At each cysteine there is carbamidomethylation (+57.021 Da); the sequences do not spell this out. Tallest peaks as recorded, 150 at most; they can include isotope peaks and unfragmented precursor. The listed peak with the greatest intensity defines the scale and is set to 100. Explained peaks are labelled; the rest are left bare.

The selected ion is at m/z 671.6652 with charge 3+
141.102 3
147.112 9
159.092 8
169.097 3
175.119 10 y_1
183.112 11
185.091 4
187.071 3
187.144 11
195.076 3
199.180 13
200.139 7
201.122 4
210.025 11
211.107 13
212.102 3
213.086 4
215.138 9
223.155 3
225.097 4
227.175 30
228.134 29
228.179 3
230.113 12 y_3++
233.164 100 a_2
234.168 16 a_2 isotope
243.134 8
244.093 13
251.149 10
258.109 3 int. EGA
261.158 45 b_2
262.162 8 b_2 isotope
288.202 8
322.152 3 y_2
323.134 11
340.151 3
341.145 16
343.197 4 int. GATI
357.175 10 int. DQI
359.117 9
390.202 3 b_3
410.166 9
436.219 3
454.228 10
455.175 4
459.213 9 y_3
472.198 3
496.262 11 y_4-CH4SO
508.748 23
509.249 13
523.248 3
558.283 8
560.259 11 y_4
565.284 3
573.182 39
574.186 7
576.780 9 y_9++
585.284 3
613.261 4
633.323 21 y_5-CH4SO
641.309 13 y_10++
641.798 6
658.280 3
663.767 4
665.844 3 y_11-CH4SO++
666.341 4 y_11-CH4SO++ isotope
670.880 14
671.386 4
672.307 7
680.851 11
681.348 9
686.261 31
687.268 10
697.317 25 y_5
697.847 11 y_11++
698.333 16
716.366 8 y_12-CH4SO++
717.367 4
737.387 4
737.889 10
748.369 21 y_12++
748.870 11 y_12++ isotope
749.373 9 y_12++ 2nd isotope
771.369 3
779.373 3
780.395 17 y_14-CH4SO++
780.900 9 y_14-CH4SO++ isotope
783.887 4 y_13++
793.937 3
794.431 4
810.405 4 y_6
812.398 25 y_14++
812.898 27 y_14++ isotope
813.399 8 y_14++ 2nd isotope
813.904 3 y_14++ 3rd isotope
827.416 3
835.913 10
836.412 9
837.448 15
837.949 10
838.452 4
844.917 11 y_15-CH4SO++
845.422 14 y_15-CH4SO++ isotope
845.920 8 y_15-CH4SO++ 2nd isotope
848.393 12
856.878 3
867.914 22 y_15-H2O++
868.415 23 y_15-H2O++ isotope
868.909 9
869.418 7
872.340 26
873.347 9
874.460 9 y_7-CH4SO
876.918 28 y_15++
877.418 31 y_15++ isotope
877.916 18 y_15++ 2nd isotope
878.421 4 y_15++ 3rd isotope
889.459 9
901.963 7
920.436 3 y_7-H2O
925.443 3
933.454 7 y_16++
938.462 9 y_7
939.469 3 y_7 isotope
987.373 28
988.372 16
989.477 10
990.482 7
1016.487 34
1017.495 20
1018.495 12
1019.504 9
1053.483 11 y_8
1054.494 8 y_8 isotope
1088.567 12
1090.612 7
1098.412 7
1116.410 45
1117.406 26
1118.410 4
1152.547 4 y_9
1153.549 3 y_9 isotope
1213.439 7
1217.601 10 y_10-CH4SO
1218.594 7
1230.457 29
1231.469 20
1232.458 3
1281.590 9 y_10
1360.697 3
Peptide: FLEGATIEVDQIHTHM[+15.9949]R (firm)
Modified residues: oxidation on M16
Elemental formula: C87H137N25O28S
Calculated mass: 2011.9786 Da
Species: Homo sapiens

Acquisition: The sample was taken from Homo sapiens. The sample: strain: K562; treatment: none (nuclear proteome); extract: nuclear extract, FASP digest; method: label-free, SAX fractionation; fraction: SAX pH 5. Proteins were cut into peptides with trypsin. These are HCD spectra.